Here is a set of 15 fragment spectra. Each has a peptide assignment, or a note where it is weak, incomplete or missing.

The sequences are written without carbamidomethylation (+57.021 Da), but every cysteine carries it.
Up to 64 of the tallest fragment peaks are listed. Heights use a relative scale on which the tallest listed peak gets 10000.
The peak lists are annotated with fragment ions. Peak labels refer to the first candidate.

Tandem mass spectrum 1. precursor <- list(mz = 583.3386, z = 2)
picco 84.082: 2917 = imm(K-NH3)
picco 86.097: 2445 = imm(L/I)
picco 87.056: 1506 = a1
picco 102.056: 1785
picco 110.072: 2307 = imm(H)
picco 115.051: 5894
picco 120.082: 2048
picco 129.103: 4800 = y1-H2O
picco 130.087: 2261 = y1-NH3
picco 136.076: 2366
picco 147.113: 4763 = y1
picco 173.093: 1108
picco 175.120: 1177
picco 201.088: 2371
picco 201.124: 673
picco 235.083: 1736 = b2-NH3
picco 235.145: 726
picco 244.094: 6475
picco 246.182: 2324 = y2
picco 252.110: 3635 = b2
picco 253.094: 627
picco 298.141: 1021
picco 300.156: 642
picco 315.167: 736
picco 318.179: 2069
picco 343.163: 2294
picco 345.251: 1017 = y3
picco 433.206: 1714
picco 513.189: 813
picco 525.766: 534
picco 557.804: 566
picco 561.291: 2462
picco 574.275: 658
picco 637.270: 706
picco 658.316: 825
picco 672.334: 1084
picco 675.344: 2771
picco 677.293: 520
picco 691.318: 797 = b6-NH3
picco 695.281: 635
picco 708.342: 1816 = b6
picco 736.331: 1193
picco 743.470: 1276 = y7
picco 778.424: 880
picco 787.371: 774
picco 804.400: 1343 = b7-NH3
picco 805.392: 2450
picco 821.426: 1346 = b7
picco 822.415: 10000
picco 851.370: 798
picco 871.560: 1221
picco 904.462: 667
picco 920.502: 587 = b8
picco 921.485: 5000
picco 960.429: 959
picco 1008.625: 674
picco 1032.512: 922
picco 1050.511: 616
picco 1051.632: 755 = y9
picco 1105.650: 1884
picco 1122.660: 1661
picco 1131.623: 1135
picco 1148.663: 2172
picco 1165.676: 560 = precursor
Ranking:
1) NHK[+43.0058]DVAIVVK: 0.90

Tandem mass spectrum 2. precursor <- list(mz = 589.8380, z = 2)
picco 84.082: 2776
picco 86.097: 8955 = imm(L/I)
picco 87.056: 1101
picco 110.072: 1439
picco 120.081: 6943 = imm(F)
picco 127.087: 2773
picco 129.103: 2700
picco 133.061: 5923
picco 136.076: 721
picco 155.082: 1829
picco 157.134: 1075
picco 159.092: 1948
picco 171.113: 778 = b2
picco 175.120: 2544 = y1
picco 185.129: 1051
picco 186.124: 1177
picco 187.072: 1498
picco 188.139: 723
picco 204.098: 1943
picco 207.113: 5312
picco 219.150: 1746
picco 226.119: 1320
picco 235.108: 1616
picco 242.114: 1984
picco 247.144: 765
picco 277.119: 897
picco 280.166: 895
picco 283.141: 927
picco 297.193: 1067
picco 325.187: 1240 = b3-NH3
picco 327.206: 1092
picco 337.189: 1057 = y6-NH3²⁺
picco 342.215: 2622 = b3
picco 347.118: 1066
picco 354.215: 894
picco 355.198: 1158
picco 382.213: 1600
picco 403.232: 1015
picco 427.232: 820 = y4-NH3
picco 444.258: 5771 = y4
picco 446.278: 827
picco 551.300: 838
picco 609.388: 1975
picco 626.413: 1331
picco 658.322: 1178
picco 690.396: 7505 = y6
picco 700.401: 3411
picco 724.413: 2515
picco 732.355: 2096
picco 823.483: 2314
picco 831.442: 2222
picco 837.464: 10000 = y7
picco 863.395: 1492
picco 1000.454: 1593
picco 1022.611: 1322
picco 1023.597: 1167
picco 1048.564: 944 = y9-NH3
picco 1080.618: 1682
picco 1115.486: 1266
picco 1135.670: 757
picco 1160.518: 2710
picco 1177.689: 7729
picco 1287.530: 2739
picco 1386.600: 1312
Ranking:
1) LGK[+43.0058]FVFPTAR: 0.40

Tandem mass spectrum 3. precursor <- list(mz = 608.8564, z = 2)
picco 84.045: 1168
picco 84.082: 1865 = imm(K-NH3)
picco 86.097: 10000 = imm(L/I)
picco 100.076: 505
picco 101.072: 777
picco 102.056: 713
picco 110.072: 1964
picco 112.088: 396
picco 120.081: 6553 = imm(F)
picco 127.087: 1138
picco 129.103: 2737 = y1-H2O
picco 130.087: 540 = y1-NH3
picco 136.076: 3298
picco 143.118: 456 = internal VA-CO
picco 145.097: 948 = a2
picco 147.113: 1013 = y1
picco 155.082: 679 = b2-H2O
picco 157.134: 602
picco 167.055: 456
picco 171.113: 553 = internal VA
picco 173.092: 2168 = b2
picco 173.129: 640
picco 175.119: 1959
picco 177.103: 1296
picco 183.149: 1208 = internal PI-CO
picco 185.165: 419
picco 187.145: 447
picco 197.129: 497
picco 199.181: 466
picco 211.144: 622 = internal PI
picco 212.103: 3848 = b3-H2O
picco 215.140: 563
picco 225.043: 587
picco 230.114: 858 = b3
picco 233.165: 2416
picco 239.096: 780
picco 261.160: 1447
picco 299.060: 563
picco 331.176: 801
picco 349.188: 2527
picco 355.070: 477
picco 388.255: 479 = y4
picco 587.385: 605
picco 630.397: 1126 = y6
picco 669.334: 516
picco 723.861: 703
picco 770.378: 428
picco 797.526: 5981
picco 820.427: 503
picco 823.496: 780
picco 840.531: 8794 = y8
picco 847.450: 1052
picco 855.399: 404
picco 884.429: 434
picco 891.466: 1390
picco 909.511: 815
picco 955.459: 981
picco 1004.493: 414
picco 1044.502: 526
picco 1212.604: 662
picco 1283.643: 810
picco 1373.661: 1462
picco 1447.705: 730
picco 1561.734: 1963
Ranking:
1) ATGFPIAK[+43.0058]VAAK: 0.90

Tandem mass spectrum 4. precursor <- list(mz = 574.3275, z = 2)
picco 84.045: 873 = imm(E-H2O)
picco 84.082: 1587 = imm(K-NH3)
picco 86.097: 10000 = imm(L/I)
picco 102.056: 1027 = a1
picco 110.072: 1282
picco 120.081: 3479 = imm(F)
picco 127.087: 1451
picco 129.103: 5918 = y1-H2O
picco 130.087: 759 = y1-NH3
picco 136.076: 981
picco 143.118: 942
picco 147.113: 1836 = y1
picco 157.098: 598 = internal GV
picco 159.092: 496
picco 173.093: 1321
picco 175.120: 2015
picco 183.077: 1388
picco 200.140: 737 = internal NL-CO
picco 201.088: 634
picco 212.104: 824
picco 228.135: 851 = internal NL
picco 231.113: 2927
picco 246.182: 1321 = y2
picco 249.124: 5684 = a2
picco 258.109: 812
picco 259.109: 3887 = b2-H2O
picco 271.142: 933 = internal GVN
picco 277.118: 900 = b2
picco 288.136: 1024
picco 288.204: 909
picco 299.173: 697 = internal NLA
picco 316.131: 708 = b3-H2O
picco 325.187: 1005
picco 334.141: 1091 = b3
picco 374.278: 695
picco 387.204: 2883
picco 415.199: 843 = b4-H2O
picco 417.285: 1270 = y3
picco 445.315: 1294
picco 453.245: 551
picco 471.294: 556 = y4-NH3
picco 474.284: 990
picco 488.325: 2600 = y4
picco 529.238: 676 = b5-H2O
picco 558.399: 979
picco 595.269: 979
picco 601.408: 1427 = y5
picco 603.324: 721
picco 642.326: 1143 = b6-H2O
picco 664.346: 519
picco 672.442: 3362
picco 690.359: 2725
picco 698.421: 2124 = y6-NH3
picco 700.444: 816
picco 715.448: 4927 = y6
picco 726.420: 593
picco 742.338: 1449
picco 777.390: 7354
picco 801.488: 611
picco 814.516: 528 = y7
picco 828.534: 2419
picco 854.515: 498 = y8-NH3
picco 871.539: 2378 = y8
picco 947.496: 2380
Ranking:
1) EFGVNLAK[+43.0058]VK: 0.90

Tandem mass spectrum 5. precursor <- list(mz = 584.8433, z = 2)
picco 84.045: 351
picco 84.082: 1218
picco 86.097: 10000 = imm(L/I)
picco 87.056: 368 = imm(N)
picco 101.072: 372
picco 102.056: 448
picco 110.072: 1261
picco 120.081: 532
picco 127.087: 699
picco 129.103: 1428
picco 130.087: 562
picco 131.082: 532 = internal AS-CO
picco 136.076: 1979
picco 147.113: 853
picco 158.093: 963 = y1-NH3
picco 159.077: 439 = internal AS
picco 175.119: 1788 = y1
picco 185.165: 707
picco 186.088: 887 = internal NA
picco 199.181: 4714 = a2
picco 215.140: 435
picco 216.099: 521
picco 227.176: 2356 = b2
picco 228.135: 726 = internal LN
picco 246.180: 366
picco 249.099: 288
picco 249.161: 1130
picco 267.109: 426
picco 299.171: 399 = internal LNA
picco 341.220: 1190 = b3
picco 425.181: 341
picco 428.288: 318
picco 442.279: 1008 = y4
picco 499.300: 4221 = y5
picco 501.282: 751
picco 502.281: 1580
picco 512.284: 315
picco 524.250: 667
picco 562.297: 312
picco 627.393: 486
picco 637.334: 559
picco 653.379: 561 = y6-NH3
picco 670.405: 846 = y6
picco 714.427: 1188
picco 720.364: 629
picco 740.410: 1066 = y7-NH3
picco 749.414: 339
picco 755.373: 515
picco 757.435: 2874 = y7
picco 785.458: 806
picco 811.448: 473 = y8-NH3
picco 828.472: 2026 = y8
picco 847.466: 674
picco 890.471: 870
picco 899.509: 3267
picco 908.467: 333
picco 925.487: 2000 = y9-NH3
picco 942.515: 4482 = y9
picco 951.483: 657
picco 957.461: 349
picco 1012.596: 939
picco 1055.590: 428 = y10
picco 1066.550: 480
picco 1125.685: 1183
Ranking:
1) ILNASK[+43.0058]GPAVR: 0.90

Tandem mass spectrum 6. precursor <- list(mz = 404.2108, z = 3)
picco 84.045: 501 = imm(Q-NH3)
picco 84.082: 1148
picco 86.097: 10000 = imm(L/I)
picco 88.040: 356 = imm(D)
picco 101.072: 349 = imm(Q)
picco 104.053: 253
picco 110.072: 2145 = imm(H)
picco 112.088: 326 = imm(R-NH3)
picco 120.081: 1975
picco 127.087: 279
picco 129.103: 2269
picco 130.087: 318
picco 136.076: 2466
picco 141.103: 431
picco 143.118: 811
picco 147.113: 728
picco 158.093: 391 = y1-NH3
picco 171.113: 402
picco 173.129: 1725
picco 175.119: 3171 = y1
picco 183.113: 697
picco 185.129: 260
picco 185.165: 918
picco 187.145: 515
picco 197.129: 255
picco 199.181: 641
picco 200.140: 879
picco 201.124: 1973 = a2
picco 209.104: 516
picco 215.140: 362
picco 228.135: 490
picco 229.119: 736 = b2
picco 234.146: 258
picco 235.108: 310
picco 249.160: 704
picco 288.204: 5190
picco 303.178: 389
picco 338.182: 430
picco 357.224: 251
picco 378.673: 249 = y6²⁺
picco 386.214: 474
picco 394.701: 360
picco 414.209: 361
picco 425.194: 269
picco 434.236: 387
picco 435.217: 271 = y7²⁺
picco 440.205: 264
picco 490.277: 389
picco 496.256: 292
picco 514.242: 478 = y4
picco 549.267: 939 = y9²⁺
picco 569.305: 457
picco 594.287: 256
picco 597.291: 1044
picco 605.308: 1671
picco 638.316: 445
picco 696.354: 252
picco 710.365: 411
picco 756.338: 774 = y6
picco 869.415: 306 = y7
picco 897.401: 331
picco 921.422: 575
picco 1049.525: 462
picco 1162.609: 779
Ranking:
1) IDLLNQHSN[+0.9840]R: 0.95

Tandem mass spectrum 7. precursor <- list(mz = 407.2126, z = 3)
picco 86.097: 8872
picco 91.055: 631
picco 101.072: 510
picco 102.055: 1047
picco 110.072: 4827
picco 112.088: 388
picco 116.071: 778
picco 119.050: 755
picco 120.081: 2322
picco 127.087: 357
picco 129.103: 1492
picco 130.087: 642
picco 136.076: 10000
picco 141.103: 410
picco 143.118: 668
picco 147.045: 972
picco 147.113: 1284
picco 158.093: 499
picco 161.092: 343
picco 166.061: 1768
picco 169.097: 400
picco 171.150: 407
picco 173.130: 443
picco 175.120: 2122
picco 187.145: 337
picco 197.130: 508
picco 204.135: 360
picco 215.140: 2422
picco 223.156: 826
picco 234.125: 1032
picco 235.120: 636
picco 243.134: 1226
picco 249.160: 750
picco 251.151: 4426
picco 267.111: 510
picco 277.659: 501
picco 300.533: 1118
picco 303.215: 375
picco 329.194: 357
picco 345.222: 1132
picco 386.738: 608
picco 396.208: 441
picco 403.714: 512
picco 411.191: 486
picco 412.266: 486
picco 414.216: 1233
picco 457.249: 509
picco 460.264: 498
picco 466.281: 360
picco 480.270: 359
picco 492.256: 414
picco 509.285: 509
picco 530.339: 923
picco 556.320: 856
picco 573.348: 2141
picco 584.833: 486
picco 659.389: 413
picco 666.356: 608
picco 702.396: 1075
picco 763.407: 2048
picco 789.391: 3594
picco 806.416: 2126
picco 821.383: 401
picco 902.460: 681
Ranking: no reliable match

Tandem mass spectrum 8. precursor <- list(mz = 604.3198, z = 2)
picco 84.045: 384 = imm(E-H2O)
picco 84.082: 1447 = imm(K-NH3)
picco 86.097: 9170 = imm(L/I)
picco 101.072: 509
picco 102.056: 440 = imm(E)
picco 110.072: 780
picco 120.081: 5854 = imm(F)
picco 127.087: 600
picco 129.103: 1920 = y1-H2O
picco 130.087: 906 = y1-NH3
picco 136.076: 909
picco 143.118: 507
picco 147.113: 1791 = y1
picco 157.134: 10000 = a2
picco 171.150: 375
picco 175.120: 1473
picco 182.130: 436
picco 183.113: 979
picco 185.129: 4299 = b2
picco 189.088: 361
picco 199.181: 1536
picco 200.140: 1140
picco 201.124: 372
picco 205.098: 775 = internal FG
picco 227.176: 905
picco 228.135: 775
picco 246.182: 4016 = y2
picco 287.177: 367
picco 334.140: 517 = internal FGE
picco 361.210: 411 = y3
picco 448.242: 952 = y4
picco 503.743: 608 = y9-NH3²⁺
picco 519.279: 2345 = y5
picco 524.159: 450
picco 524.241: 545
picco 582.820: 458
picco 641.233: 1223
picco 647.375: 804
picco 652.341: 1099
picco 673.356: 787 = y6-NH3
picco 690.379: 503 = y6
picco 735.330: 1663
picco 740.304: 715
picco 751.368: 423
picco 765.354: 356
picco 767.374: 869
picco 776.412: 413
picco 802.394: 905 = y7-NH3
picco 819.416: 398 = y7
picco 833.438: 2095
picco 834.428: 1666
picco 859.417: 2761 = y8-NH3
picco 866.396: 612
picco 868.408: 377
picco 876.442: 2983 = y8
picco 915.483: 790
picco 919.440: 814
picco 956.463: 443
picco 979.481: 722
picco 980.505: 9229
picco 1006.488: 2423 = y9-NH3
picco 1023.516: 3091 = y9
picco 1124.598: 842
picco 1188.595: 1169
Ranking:
1) AIFGEK[+43.0058]ASDVK: 0.90

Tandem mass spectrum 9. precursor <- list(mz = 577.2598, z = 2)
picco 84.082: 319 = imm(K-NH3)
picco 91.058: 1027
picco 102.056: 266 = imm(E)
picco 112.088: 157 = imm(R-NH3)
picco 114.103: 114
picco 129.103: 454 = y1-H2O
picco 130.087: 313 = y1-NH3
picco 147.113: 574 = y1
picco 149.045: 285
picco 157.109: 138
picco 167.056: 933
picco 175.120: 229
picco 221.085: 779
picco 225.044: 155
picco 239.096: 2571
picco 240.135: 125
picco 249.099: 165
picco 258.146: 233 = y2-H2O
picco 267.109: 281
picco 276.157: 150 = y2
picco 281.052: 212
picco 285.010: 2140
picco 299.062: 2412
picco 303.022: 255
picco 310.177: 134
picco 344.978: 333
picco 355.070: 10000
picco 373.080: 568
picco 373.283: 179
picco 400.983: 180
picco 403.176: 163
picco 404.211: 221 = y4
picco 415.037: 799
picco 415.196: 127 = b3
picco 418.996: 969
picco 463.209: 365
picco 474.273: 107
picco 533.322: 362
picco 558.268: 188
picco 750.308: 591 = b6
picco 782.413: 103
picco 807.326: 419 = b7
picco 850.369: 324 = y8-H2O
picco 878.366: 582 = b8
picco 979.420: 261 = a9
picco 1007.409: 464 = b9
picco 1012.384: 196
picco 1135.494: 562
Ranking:
1) REEYGN[+0.9840]GAEK: 0.85

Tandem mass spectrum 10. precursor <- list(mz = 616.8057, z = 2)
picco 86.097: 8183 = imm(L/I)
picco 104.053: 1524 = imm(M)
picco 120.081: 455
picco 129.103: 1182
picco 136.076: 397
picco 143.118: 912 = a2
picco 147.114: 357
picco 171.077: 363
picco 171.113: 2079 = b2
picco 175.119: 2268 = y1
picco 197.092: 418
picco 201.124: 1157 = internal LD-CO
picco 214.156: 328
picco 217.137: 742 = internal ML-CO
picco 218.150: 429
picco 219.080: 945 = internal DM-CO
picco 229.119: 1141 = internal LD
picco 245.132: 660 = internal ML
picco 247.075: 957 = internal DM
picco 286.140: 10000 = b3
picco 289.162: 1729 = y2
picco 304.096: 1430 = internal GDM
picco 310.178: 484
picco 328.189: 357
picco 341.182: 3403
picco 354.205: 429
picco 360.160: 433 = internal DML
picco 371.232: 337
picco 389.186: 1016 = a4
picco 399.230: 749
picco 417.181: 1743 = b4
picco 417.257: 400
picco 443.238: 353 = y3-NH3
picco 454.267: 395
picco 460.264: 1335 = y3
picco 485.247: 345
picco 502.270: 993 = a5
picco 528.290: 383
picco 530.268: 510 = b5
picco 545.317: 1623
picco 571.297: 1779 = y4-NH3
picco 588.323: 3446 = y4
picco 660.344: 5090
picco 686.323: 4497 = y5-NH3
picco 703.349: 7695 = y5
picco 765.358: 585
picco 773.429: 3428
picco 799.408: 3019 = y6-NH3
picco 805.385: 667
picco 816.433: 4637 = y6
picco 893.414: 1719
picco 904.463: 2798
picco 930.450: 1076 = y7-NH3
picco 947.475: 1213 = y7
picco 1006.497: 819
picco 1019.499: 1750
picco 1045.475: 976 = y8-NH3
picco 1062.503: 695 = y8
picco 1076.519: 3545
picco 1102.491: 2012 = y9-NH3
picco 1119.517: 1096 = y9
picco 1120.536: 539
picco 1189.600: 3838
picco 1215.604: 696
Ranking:
1) LGDMLDQK[+43.0058]NR: 0.90

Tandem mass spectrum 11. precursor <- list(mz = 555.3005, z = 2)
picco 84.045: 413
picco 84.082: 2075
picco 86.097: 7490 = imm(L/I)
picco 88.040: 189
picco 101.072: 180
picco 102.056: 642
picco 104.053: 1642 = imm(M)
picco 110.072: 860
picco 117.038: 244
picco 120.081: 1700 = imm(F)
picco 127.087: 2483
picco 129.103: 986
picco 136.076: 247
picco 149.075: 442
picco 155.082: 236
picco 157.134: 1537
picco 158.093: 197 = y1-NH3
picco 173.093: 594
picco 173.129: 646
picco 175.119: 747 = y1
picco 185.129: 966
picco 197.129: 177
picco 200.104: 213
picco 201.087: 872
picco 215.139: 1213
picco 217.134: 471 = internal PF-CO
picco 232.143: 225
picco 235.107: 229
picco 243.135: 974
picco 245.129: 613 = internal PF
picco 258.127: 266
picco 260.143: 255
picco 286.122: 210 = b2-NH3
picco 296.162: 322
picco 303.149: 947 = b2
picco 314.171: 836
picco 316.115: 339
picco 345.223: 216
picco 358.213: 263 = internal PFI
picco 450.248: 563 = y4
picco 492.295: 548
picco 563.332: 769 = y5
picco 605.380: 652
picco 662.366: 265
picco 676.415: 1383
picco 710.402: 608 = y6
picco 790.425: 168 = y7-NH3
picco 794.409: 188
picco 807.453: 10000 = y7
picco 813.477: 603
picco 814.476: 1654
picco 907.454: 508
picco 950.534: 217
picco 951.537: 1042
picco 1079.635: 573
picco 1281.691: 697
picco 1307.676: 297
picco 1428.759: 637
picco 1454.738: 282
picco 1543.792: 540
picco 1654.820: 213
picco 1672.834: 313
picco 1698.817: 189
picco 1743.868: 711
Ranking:
1) MK[+43.0058]PFIFGAR: 0.80
2) [+43.0058]-MKPFIFGAR: 0.10
Same sequence; the site is what is uncertain.

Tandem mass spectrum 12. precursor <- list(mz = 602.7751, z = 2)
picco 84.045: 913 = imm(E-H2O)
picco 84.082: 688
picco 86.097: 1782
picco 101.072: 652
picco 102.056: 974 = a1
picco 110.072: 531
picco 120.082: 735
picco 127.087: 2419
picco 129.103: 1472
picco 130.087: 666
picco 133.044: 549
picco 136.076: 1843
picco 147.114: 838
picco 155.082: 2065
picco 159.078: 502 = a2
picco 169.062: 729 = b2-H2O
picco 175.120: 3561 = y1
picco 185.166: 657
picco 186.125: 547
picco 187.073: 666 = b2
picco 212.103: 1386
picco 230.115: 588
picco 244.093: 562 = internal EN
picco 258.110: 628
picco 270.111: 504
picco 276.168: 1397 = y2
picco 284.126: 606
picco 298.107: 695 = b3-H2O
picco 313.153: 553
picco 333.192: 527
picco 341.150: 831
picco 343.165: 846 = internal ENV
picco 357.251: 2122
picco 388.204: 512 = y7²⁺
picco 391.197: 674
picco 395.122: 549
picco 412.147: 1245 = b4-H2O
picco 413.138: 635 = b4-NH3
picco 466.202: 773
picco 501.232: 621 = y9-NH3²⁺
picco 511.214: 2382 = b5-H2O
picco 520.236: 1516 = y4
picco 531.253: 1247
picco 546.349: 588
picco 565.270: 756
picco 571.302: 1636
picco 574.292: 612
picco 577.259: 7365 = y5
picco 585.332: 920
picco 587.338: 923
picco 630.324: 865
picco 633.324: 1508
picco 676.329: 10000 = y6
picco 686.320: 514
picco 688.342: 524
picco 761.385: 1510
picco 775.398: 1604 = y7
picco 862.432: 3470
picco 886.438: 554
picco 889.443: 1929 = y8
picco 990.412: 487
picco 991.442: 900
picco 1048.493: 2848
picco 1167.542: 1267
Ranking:
1) EGENVVGS[+27.9949]ETR: 0.85

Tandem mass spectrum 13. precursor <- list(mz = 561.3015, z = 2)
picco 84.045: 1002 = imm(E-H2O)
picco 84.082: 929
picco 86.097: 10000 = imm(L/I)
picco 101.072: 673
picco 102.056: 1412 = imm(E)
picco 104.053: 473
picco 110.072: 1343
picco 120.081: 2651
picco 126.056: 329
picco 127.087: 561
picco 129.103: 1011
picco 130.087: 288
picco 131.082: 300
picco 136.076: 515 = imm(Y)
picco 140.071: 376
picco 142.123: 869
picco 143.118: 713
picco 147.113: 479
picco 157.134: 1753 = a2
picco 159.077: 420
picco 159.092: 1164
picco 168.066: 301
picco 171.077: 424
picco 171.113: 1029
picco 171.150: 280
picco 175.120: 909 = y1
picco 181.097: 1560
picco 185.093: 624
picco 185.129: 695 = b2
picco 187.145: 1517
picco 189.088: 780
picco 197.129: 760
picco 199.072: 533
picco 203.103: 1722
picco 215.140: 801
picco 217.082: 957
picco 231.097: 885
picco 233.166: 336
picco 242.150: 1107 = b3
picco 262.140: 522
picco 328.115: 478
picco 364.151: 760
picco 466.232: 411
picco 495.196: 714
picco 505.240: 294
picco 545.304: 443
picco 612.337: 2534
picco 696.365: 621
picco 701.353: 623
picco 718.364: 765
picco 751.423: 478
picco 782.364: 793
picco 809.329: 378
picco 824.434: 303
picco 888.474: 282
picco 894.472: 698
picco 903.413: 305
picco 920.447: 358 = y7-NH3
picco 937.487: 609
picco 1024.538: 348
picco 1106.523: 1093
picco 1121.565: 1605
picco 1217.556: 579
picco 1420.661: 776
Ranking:
1) ALGEYLEK[+43.0058]R: 0.50

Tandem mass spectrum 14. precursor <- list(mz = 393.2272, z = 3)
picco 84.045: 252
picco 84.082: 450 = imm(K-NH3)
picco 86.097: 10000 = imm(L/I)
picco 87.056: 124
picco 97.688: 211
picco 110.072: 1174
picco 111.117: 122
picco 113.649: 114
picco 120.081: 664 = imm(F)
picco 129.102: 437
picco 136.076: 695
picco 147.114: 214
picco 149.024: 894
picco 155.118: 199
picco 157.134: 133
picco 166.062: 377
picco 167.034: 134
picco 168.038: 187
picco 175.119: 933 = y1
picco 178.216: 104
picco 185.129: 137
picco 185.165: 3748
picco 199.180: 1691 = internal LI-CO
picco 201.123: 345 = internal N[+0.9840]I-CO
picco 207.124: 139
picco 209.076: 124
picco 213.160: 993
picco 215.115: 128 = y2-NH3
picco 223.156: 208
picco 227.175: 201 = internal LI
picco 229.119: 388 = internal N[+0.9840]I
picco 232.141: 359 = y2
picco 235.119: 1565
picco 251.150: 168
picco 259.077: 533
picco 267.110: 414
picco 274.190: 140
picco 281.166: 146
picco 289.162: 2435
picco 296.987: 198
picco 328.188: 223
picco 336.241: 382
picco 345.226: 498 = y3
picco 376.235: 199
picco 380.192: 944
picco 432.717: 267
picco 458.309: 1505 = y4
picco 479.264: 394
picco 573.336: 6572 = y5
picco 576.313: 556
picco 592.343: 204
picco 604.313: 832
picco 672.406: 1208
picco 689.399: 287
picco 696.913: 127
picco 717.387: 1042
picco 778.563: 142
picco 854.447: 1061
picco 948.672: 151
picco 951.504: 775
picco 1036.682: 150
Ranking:
1) KN[+0.9840]IFTDLIGR: 0.55
2) KNIFTDLIGR selected as M+1: 0.35
The extra dalton could be deamidation or an isotope peak.

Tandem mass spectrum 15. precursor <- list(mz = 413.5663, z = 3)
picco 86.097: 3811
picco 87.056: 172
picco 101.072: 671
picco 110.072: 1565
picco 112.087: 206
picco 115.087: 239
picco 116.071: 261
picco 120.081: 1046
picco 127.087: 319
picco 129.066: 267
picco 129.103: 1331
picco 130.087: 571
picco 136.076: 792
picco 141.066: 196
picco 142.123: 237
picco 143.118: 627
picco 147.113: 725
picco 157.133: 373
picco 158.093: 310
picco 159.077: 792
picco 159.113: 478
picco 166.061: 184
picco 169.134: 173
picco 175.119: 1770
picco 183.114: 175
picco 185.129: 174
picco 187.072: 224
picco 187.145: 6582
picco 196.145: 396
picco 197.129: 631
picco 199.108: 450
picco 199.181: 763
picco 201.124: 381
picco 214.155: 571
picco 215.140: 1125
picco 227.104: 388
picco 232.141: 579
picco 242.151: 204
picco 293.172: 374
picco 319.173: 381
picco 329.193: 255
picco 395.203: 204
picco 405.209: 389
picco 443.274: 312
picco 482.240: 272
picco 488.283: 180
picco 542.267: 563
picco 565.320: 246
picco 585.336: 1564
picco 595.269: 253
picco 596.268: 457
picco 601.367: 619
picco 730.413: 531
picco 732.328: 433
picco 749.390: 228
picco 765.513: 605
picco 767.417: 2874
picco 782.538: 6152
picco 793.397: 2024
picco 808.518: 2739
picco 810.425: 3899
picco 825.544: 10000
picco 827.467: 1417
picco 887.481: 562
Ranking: no confident match

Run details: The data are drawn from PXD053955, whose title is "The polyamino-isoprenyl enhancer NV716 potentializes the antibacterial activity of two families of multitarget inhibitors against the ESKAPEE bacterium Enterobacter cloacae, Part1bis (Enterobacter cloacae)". Species sampled: Enterobacter cloacae. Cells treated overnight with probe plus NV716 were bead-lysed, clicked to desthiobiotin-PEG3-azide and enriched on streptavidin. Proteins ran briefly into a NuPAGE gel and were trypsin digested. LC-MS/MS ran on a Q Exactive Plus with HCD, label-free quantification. The digesting enzyme was trypsin. The peptides were measured on Q Exactive Plus. Charge deconvolution was applied to those fragments whose charge was readable.